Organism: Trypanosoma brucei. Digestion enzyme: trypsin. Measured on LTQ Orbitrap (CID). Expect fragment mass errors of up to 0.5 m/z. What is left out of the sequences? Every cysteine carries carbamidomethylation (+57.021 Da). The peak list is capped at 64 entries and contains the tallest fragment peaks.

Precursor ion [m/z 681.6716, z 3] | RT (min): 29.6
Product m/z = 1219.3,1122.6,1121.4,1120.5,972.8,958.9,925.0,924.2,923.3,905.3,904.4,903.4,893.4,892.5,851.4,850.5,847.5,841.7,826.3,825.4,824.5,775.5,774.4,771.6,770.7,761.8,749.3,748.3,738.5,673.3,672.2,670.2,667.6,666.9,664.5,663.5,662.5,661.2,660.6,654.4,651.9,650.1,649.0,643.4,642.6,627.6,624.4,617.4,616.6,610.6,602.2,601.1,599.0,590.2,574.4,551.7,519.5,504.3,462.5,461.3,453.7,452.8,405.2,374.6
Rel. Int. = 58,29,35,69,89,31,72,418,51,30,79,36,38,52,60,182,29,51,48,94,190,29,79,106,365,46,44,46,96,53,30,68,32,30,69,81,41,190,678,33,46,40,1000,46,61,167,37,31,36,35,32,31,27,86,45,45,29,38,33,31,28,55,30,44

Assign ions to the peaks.
504.3 [b4] | 574.4 [y5] | 590.2 [y11-H2O 2+ or y11-NH3 2+] | 599.0 [y11 2+] | 661.2 [y6] | 748.3 [b6] | 770.7 [y14 2+] | 824.5 [y7] | 825.4 [y7 M+1] | 847.5 [b7] | 850.5 [y15 2+] | 904.4 [b8] | 905.3 [b8 M+1] | 924.2 [y16 2+] | 972.8 [y17 2+] | 1120.5 [b10] | 1121.4 [b10 M+1]

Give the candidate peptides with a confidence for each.
  VPFCPM(ox)VGSEVYSAEVKK | very strong